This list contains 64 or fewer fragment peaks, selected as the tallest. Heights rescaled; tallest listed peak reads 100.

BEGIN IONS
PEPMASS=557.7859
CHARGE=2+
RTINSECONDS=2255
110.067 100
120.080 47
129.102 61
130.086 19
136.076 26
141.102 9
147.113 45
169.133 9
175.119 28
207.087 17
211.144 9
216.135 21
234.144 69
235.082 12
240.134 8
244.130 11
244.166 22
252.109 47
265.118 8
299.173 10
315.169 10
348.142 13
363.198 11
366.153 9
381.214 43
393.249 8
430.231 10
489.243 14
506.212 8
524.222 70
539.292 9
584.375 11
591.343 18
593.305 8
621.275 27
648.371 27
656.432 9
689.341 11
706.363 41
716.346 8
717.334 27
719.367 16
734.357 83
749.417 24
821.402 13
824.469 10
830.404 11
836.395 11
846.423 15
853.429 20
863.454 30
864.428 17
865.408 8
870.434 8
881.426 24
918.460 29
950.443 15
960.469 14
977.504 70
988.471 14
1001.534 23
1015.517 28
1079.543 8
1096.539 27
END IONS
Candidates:
#1 HNNTGPLFSK | firm
Mods: none
Elemental formula: C49H75N15O15
Theoretical neutral mass: 1113.5567 Da
Precursor mass error: +0.5 ppm
Explained intensity: 60%
Bond coverage: 9 of 9
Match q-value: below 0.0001
Residues the ladder does not order: none
Peak annotations: 147.113 y1, 234.144 y2, 381.214 y3, 648.371 y6, 749.417 y7, 863.454 y8, 977.504 y9, 252.109 b2, 366.153 b3, 524.222 b5, 621.275 b6, 734.357 b7, 881.426 b8, 129.102 y1-H2O, 130.086 y1-NH3, 216.135 y2-H2O, 363.198 y3-H2O, 960.469 y9-NH3, 235.082 b2-NH3, 348.142 b3-H2O, 506.212 b5-H2O, 716.346 b7-H2O, 717.334 b7-NH3, 950.443 b9-H2O, 706.363 a7, 853.429 a8, 211.144 internal-PL, 120.080 imm F

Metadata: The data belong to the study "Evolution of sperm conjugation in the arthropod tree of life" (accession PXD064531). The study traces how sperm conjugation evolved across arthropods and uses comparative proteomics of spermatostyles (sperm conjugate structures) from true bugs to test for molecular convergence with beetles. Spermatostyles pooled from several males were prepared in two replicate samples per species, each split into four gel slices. Spermatostyles microdissected from seminal vesicles, sperm removed, solubilised in Laemmli buffer, separated by SDS-PAGE into 4 slices, in-gel trypsin digestion; nanoLC C18 90 min gradient on Orbitrap Fusion Lumos, data-dependent top-20 CID MS/MS. The sample: organism: Cuerna striata; material: spermatostyles (pooled from several males); extract: SDS-PAGE gel slice, in-gel tryptic digest; fraction: gel slice 2. Enzymatic digestion was performed using trypsin. The instrument in this experiment was Orbitrap Fusion Lumos.